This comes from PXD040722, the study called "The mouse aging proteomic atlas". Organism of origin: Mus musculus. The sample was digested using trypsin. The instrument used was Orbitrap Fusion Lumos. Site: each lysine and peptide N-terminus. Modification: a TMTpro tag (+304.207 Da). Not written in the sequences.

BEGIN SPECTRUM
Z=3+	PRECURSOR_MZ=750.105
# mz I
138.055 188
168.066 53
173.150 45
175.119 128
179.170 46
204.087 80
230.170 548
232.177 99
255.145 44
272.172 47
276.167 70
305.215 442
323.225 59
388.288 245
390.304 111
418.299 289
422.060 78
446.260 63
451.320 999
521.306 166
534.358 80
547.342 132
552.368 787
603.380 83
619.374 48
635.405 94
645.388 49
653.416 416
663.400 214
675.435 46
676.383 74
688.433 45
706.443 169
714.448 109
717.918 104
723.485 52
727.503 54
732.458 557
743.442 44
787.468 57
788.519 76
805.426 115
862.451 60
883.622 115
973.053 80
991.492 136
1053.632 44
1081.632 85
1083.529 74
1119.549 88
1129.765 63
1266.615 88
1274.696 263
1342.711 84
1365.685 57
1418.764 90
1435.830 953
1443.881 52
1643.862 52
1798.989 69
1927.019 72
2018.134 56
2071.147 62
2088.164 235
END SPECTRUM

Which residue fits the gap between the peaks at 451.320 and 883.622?
Measured gap 432.302 versus residue mass 432.302: a match to lysine (K) with a TMTpro tag.

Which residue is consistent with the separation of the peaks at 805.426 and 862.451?
They sit 57.025 apart, and that matches glycine (G) (residue mass 57.021).

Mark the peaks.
[(451.320, "y1"), (883.622, "y2"), (1129.765, "y4"), (1443.881, "y7"), (418.299, "b1"), (547.342, "b2"), (676.383, "b3"), (805.426, "b4"), (862.451, "b5"), (991.492, "b6"), (1119.549, "b7"), (1266.615, "b8"), (1365.685, "b9"), (390.304, "a1"), (305.215, "tag ion")]

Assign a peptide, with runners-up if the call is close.
LEEEGEQFVKK (0.99)

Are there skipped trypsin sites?
1; cleavage was missed after K10.

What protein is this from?
Sterol carrier protein 2 (Scp2, P32020), residues 444 to 454.